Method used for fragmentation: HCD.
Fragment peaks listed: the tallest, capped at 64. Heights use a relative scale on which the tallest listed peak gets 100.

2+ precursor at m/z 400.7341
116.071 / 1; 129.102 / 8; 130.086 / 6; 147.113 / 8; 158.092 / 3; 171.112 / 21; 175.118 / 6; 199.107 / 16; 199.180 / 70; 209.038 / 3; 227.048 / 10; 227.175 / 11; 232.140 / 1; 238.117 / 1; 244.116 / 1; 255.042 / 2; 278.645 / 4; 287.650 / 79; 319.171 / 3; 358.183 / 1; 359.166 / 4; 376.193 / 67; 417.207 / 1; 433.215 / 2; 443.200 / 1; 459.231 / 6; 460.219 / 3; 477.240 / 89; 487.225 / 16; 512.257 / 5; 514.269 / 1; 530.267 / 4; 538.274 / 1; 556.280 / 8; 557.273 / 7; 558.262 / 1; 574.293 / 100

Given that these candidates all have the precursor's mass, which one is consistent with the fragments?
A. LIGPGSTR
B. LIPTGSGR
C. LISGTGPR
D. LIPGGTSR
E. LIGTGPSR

Candidate B.

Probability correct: 99%
Annotation: 158.09: y1-NH3; 171.11: internal PT-CO; 175.12: y1; 199.11: internal PT; 199.18: a2; 227.18: b2; 232.14: y2; 278.65: y6-H2O++; 287.65: y6++; 319.17: y3; 358.18: y4-H2O; 359.17: y4-NH3; 376.19: y4; 459.23: y5-H2O; 477.24: y5; 556.28: y6-H2O; 574.29: y6